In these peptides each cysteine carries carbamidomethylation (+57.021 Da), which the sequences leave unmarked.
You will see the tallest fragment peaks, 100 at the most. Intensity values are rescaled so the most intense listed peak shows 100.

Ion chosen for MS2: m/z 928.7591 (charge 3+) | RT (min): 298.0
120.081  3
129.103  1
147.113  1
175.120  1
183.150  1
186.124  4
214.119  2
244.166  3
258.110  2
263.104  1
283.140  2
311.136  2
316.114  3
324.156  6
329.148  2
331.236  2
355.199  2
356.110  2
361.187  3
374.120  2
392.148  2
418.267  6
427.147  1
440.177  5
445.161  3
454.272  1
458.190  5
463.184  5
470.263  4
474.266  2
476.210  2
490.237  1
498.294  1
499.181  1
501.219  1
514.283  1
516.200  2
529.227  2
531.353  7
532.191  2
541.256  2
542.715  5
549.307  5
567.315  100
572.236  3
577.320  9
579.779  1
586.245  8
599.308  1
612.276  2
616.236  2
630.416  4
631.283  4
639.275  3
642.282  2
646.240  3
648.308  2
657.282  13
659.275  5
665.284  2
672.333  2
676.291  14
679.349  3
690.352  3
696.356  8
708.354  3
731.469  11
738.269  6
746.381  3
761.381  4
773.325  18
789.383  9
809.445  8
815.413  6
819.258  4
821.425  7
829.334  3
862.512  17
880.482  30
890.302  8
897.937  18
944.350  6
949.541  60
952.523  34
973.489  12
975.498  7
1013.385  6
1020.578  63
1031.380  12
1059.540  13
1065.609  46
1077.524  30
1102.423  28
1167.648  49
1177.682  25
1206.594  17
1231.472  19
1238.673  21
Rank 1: EGAAEQAGDDSAEEDAAFASMTVLSALK (prob. 0.99)
Formula: C115H182N30O48S | Calculated mass: 2783.2443 Da | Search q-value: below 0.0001 | Source protein: Importin-beta N-terminal domain-containing protein (BN1205_063990, V4ZJA7) | Residues: 648-675 | Observed mass: 2783.255 Da | Order taken from the database: E1-A3, G8-D9, E14-A16, A26-L27
What each peak is: imm F 120.081, y1-H2O 129.103, y1 147.113, b3 258.110, b4-H2O 311.136, int. EDA 316.114, b4 329.148, y3 331.236, int. EED-H2O 356.110, int. AAFA 361.187, int. EED 374.120, y4 418.267, b5-H2O 440.177, b5 458.190, y5 531.353, b6 586.245, y6 630.416, b7-H2O 639.275, b7 657.282, y7 731.469, b9 829.334, y8 862.512, b10 944.350, y9 949.541, b11-H2O 1013.385, y10 1020.578, b11 1031.380, b12 1102.423, y11 1167.648, b13 1231.472, y12 1238.673

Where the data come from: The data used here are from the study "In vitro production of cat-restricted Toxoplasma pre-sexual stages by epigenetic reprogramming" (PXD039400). Species in the dataset: Homo sapiens and Toxoplasma gondii RH. Experimental condition: strain: RH AP2XII-1 mAID / AP2XI-2 mAID; material: infected human foreskin fibroblast cells; genotype: AP2XII-1 and AP2XI-2 conditional double knockdown (auxin-inducible degron); treatment: indole-3-acetic acid (AP2 depletion); time: 48 h; medium: DMEM with 10% fetal bovine serum. Cleaved with trypsin. The instrument in this experiment was Q Exactive HF.